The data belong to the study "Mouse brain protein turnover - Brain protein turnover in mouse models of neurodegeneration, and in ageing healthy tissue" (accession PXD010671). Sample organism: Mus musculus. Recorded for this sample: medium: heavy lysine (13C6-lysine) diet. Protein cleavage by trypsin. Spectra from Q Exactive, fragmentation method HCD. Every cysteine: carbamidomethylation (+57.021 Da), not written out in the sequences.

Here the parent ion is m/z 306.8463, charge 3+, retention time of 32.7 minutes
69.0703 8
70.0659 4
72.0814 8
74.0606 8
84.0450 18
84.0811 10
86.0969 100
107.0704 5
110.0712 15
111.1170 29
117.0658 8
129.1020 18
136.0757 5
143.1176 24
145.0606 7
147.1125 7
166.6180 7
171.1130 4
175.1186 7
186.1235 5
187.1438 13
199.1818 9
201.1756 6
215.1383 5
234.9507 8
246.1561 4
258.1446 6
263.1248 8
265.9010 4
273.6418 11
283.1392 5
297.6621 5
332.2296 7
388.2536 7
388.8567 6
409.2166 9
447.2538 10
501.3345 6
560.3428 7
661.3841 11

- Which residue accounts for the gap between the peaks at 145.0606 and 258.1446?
  The two peaks differ by 113.0840; this matches leucine or isoleucine (L/I), residue mass 113.0841.

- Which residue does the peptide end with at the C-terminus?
  It is lysine (K).

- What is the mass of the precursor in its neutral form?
  First m/z − 1.00728, then × 3: 917.517 Da.

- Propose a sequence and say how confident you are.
  SGITLDGKK
Estimated probability: 0.99

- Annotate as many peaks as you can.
  74.0606 → y1^2+
84.0811 → K-NH3 immonium
86.0969 → L/I immonium
117.0658 → a2
129.1020 → y1-H2O
145.0606 → b2
147.1125 → y1
166.6180 → y3^2+
258.1446 → b3
332.2296 → y3
447.2538 → y4
560.3428 → y5
661.3841 → y6

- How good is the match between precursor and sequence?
  The calculated m/z is 306.8467, so the error is -1.2 ppm.

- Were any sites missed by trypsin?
  The missed-cleavage count is 1, with no cut after K8.

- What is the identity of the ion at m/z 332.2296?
  m/z: 332.2296 | Ion: y3 | Description: the last 3 residues (GKK), charge 1+